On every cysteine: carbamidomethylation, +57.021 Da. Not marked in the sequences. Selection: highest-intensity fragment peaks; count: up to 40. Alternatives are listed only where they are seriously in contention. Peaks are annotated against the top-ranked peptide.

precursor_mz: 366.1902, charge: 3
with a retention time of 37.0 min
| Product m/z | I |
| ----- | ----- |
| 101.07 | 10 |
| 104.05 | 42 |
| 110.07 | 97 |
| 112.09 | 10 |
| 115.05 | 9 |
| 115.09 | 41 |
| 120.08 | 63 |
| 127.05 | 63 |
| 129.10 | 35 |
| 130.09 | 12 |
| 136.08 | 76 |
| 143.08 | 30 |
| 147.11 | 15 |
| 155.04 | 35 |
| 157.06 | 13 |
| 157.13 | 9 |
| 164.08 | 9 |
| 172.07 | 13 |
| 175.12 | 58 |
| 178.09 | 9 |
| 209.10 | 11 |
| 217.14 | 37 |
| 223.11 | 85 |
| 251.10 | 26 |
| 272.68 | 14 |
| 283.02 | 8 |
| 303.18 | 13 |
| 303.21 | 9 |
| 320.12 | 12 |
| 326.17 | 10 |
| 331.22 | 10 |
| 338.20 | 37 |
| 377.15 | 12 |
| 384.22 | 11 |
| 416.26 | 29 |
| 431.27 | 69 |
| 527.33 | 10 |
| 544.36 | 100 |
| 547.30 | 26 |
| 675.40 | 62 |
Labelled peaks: 147.11 (y1); 303.21 (y2); 431.27 (y3); 544.36 (y4); 272.68 (y4++); 675.40 (y5); 338.20 (y5++); 172.07 (b2); 129.10 (y1-H2O); 130.09 (y1-NH3); 527.33 (y4-NH3); 155.04 (b2-NH3); 101.07 (imm(Q)); 104.05 (imm(M)); 112.09 (imm(R-NH3)); 136.08 (imm(Y))
Match: GNSYMIQRK (prob. 0.99)
Mods: none
Precursor mass error: -0.7 ppm
Matched intensity: 44%
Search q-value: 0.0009
Measured neutral mass: 1095.549 Da
Residues whose order the peaks leave open: G1-N2, S3-Y4

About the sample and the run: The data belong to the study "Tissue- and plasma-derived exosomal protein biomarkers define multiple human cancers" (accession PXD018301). Species in the dataset: Homo sapiens and Mus musculus. Conditions of this sample: material: exosomes from cell culture supernatant; extract: sequential ultracentrifugation, tryptic digest. Proteins were subjected to digestion with trypsin. MS/MS fragmentation: HCD.